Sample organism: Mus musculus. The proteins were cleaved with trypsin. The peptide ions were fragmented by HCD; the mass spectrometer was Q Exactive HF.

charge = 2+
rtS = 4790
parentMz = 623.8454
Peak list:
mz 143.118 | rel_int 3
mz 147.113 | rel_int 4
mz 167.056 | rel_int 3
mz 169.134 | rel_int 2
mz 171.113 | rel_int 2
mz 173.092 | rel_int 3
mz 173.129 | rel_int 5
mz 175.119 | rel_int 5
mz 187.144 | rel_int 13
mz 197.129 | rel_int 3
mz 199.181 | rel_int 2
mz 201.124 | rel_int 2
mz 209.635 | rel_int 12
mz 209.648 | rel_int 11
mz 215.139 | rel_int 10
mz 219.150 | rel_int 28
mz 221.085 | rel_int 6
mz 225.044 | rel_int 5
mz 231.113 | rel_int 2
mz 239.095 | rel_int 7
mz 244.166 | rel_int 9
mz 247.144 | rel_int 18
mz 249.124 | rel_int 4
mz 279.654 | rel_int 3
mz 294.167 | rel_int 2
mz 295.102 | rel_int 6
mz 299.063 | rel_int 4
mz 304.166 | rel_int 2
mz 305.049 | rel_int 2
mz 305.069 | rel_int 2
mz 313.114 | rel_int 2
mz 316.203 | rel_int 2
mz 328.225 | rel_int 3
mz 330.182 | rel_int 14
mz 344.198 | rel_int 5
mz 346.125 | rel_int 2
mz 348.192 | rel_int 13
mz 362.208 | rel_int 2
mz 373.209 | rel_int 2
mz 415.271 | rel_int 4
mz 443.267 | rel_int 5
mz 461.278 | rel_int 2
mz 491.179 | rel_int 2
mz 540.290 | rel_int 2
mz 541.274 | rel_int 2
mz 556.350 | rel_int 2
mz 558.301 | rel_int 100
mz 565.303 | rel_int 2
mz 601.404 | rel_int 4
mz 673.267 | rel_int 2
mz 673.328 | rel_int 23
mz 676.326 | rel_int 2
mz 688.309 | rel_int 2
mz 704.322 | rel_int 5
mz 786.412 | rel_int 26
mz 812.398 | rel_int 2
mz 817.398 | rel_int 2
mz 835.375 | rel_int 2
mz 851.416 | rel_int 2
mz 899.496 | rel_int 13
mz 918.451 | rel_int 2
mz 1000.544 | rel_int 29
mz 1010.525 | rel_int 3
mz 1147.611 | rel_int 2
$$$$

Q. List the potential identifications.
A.
1. VFTLLDPQASR 99%

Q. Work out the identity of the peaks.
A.
ion	m/z
y1	175.119
y5	558.301
y5++	279.654
y6	673.328
y7	786.412
y8	899.496
y9	1000.544
y10	1147.611
b2	247.144
b3	348.192
b4	461.278
y5-H2O	540.290
y5-NH3	541.274
y10-H2O++	565.303
b3-H2O	330.182
b4-H2O	443.267
b5-H2O	556.350
a2	219.150
internal TL-CO	187.144
internal TL-H2O	197.129
internal TL	215.139
internal FT-H2O	231.113
internal FT	249.124
internal TLL	328.225
internal FTL-H2O	344.198
internal FTL	362.208

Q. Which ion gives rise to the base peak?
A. The peak at m/z 558.301 is assigned to y5, which represents the last 5 residues (PQASR), charge 1+.

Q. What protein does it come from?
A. N-acetylmuramoyl-L-alanine amidase (Pglyrp2, Q8VCS0), residues 237 to 247.

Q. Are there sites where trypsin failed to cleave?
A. None were missed.